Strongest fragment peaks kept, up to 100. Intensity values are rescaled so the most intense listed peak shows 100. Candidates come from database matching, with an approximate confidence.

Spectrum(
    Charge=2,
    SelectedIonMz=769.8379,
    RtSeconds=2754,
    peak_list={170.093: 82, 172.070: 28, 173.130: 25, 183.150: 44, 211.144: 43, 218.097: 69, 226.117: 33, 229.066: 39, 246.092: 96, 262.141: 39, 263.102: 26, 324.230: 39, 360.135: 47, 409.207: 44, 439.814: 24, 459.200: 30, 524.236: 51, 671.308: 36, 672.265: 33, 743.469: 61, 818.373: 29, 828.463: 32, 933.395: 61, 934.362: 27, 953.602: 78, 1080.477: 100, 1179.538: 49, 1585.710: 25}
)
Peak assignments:
mz,ion
218.097,a2
229.066,b2-NH3
246.092,b2
262.141,y2
263.102,int. FD
360.135,b3
409.207,y3
459.200,b4
524.236,y4
671.308,y5
818.373,y6
933.395,y7
1080.477,y8
1179.538,y9
Ranked matches: {"NMNVFDFFDFDK": "99%"}
PTMs: none | Precursor error: +4.2 ppm | Bonds covered: 9 of 11 | Measured neutral mass: 1537.661 Da | Peptide ends: one end was not made by the enzyme | Order taken from the database: N1-M2, D11-K12

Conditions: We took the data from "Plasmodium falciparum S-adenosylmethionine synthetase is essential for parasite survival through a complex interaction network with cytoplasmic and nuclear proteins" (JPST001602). Sample conditions: organism: Plasmodium falciparum; strain: NF54; extract: streptavidin pull-down of biotinylated proteins; method: nanoLC-MS/MS Orbitrap Exploris 480 DDA positive mode. Digestion was done with trypsin. Ion dissociation was performed by HCD.